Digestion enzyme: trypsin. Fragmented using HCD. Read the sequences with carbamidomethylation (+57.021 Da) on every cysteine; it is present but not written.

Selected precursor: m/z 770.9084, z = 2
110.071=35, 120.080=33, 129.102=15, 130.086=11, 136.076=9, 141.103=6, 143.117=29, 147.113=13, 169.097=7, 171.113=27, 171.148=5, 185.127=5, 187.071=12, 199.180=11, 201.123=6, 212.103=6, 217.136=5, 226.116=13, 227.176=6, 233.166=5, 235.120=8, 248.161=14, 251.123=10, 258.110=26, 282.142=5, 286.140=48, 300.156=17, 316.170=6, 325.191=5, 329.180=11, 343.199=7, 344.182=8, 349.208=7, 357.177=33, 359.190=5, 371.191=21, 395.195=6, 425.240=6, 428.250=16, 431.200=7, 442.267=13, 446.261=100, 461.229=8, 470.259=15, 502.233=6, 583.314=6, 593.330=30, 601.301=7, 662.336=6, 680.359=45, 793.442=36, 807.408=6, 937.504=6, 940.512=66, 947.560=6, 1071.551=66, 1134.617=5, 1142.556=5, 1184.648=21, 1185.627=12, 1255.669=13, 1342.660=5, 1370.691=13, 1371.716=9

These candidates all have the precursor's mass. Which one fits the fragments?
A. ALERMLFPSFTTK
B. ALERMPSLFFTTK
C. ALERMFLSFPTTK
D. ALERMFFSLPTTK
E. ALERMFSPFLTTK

Answer: C (ALERMFLSFPTTK).

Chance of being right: 0.99
Annotated peaks: F immonium at 120.08 | y1-H2O at 129.10 | y1-NH3 at 130.09 | y1 at 147.11 | b2 at 185.13 | internal LS at 201.12 | y2 at 248.16 | internal PTT-H2O at 282.14 | internal PTT at 300.16 | y3 at 349.21 | y4-H2O at 428.25 | y4 at 446.26 | y5 at 593.33 | y6 at 680.36 | y7 at 793.44 | y8 at 940.51 | y9 at 1071.55